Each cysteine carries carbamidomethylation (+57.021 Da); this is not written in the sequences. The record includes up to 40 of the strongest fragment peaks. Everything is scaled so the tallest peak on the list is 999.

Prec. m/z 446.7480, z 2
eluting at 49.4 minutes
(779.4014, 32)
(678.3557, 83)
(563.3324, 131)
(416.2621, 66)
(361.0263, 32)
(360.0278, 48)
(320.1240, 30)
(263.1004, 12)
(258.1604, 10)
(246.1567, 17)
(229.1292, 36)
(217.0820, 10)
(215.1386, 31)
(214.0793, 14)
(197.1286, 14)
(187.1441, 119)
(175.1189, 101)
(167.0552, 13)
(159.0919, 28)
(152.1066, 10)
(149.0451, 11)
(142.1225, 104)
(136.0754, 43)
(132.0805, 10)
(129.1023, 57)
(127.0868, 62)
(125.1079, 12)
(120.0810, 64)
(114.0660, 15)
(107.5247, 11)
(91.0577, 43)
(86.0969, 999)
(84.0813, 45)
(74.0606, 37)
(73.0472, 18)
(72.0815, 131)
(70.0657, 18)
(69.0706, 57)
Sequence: ITDFGIAR
Estimated confidence: 0.98
Modified residues: none; Chemical formula: C40H65N11O12; Calculated mass: 891.4814 Da; Precursor mass error: +0.0 ppm; Intensity explained: 69%; Bond coverage: 6 of 7; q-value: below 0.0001; Stretches of unproven order: G5-I6
Fragment ions: immonium L/I = 86.0969; y5 = 563.3324; a2 = 187.1441; y1 = 175.1189; y6 = 678.3557; y4 = 416.2621; immonium F = 120.0810; immonium T = 74.0606; y2-NH3 = 229.1292; y7 = 779.4014; b2 = 215.1386; internal DFG = 320.1240; y2 = 246.1567; b2-H2O = 197.1286; internal DF = 263.1004; internal TD = 217.0820

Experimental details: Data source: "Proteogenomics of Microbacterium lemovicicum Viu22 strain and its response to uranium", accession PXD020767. The sample originates from Microbacterium sp. LEw-1055. Shotgun proteomics of the bacterium Microbacterium lemovicicum Viu22 exposed to 10 µM uranyl nitrate versus an untreated control, sampled at 30 min, 4 h and 24 h. Proteins were identified against a database derived from the strain's complete genome. Recorded for this sample: strain: Viu22. Protease used: trypsin. The instrument used was Q Exactive HF.